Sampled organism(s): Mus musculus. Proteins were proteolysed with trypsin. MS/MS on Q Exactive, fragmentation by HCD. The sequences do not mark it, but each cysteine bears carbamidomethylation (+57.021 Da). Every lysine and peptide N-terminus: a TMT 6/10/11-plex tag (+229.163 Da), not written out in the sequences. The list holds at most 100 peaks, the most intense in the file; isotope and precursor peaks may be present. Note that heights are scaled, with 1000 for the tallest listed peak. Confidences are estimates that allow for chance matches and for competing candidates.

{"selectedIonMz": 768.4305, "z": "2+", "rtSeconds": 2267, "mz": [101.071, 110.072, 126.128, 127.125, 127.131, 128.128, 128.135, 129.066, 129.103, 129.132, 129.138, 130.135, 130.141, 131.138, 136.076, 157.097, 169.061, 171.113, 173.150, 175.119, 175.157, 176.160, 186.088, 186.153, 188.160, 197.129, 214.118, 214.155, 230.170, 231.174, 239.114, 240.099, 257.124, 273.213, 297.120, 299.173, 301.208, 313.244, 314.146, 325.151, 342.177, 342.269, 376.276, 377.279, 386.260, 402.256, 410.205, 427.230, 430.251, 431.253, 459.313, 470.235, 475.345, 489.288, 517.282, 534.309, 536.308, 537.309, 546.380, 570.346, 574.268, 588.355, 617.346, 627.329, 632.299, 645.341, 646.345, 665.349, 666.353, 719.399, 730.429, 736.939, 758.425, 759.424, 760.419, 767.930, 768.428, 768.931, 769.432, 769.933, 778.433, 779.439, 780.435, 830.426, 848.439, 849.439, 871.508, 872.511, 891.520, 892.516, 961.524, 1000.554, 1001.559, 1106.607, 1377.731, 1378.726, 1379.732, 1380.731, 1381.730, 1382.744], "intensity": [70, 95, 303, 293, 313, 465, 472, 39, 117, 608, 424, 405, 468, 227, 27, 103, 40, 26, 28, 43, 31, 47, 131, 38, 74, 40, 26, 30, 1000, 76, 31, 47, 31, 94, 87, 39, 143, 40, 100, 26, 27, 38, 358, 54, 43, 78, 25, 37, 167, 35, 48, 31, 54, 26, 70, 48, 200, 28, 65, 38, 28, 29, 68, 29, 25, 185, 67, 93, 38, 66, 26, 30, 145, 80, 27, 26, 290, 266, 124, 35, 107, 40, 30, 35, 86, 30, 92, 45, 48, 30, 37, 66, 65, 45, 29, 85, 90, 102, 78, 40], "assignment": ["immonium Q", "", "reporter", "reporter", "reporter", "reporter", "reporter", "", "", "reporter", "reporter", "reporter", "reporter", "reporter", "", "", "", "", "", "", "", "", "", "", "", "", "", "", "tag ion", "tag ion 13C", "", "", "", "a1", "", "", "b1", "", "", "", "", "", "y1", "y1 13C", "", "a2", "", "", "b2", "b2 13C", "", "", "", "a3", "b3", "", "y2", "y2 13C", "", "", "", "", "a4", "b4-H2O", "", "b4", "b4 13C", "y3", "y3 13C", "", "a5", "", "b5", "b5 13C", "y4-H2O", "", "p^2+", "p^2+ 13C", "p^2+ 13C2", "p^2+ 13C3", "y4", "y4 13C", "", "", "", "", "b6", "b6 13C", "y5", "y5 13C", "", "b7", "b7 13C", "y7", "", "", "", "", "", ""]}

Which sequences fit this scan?
AESQLLECK, almost certain

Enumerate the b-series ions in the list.
b1, b2, b3, b4, b5, b6 and b7.